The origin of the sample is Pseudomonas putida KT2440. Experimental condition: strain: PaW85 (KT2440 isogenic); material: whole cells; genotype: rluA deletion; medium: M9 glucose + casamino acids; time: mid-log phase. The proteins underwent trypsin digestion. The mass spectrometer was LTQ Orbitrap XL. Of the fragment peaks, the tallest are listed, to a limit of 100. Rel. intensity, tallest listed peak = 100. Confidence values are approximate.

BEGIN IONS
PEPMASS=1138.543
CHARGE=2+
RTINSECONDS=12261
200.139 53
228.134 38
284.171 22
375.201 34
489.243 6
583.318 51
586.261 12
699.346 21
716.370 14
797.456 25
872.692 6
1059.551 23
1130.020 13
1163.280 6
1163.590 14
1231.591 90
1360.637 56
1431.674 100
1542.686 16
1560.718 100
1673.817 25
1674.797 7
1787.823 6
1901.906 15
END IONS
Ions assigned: 200.139 a2, 228.134 b2, 284.171 y2, 375.201 b3, 489.243 b4, 583.318 y5, 586.261 b5-NH3, 699.346 b6-NH3, 716.370 b6, 797.456 y7, 1059.551 y9, 1130.020 p-NH3++, 1231.591 y11, 1360.637 y12, 1431.674 y13, 1542.686 y14-H2O, 1560.718 y14, 1673.817 y15, 1787.823 y16, 1901.906 y17
Best candidate: NLFNNLEAEGDFDTLGLEHK
Confidence: 99%
Other candidates: n/a
Explained intensity: 96% | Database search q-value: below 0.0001 | Organism: Pseudomonas putida | Residues whose order the peaks leave open: N1-L2, G10-D11, F12-D13, T14-L15, G16-E18, H19-K20